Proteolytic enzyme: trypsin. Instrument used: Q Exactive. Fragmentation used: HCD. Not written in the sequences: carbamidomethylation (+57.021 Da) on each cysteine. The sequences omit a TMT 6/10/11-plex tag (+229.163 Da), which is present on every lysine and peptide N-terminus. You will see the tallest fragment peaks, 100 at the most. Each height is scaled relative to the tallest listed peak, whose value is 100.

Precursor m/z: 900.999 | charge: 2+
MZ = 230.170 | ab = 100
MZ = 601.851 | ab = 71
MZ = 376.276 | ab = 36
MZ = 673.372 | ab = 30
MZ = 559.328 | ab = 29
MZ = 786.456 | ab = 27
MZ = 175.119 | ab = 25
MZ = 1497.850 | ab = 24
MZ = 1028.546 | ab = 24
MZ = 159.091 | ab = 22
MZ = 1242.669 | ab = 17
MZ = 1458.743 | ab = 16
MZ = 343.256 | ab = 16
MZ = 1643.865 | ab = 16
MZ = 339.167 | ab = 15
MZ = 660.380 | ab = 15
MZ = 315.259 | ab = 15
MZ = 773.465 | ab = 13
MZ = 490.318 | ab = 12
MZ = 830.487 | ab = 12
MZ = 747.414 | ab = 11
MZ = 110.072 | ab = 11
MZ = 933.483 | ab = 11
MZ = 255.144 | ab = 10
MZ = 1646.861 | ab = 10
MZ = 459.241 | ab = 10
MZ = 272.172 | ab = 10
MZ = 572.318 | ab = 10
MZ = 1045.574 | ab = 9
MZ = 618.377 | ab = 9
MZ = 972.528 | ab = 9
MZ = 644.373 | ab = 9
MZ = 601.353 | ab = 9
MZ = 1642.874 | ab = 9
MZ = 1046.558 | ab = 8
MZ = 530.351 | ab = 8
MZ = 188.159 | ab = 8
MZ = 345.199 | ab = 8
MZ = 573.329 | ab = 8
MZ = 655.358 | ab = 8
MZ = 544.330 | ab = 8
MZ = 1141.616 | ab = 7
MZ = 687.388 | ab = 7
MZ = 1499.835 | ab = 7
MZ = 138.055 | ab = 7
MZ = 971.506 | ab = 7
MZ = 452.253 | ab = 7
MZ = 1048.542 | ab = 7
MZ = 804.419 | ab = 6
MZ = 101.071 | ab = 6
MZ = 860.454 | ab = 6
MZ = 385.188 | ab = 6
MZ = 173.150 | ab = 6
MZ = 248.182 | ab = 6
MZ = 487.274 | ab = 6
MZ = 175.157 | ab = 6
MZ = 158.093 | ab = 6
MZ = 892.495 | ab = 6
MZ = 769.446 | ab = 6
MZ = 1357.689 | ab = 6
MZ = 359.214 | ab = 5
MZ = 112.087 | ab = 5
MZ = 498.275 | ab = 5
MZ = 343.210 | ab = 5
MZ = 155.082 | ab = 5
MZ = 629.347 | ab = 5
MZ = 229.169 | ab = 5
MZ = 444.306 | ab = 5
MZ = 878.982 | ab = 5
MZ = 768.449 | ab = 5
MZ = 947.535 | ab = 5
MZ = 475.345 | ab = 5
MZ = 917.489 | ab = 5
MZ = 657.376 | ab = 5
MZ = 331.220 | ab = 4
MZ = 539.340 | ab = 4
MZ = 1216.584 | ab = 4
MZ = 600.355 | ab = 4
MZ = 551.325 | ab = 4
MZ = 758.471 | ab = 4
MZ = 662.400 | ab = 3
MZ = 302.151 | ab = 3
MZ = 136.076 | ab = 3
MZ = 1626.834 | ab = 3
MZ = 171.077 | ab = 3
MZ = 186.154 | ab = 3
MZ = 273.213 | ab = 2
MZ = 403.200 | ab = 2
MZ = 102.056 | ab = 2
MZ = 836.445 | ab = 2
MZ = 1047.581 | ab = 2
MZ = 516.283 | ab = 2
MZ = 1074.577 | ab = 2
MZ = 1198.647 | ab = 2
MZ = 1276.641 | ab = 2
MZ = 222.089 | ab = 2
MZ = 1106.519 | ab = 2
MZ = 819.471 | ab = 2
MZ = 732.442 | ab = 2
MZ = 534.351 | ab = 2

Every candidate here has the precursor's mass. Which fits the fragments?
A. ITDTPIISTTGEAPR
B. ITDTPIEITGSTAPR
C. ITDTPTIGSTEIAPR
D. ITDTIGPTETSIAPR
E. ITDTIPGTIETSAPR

Selected: D, ITDTIGPTETSIAPR.

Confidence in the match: 99%
Assigned peaks: 102.06 (immonium E), 112.09 (immonium R-NH3), 158.09 (y1-NH3), 175.12 (y1), 230.17 (cleaved tag), 255.14 (y2-NH3), 272.17 (y2), 315.26 (a1), 343.21 (y3), 343.26 (b1), 444.31 (b2), 559.33 (b3), 644.37 (y6), 660.38 (b4), 773.47 (b5), 830.49 (b6), 892.50 (parent-NH3++), 971.51 (y9), 1028.55 (y10), 1141.62 (y11), 1242.67 (y12), 1357.69 (y13), 1458.74 (y14)